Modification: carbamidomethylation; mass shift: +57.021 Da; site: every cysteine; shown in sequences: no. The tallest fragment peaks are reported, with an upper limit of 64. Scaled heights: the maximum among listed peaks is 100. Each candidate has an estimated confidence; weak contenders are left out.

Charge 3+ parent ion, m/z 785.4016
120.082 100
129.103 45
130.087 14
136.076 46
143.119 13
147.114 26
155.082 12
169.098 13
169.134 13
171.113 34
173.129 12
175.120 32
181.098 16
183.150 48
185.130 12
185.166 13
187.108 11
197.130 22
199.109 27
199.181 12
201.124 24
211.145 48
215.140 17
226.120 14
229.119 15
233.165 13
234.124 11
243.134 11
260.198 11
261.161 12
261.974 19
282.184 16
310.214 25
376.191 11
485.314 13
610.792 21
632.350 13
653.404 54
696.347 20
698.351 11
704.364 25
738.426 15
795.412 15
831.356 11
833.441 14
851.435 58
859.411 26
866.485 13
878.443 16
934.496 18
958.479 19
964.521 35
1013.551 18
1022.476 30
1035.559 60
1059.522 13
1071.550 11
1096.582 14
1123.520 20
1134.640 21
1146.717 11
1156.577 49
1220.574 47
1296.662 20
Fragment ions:
147.114,y1 +K
260.198,y2 +L
696.347,y6
859.411,y7 +Y
1022.476,y8 +Y
1123.520,y9 +T
1220.574,y10 +P
610.792,y10++
704.364,b6
851.435,b7 +F
964.521,b8 +L
1035.559,b9 +A
129.103,y1-H2O
130.087,y1-NH3
632.350,y6-CH4SO
795.412,y7-CH4SO
958.479,y8-CH4SO
1059.522,y9-CH4SO
1156.577,y10-CH4SO
376.191,FLD internal
120.082,F immonium
136.076,Y immonium
Best candidate: KEAFLDFLAVPTYYSM[Oxidation]AMLK (65%) / KEAFLDFLAVPTYYSMAM[Oxidation]LK (35%)
The fragments leave the site open.
Observed mass: 2353.183 Da

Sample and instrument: Organism(s): Arabidopsis thaliana. The sample: strain: Col-0; genotype: wild type; material: seedlings (cotyledons); treatment: none (no lincomycin); time: 6 days after sowing; extract: soluble protein fraction. The protease used was trypsin. The peptides were measured on Q Exactive.